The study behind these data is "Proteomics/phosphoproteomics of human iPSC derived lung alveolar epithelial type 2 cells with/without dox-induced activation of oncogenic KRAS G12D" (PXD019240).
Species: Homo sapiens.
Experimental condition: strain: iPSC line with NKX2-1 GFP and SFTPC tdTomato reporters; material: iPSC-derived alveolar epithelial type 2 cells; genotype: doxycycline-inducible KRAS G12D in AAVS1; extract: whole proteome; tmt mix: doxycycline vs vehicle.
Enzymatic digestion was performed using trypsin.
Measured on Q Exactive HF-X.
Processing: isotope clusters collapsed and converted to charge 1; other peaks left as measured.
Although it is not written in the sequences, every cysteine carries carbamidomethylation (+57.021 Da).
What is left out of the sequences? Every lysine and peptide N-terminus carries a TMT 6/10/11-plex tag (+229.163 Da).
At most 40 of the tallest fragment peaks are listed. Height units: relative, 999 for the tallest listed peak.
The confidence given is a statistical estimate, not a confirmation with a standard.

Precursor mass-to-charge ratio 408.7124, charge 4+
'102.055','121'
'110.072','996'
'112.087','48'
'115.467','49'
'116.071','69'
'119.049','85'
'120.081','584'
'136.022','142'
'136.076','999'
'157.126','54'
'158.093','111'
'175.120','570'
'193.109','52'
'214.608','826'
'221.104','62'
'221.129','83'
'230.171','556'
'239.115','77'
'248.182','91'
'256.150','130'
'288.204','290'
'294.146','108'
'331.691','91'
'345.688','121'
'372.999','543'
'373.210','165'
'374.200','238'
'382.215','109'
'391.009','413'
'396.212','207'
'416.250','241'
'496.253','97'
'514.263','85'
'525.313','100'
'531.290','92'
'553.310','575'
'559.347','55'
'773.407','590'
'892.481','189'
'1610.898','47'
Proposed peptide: WHHTFYNELR
Certainty: firm
Molecular formula: C74[13C]4H107N20[15N]O18 | Precursor mass error: -0.2 ppm | Share of listed intensity explained: 64% | Order taken from the database: F5-Y6, N7-E8
Assignments: 175.12 [y1] | 288.20 [y2] | 531.29 [y4] | 416.25 [b1] | 553.31 [b2] | 345.69 [b3^2] | 396.21 [b4^2] | 158.09 [y1-NH3] | 514.26 [y4-NH3] | 773.41 [b4-H2O] | 525.31 [a2] | 221.10 [int(HT-H2O)] | 239.12 [int(HT)] | 102.06 [immonium E] | 110.07 [immonium H] | 112.09 [immonium R-NH3] | 120.08 [immonium F] | 136.08 [immonium Y] | 230.17 [tag ion]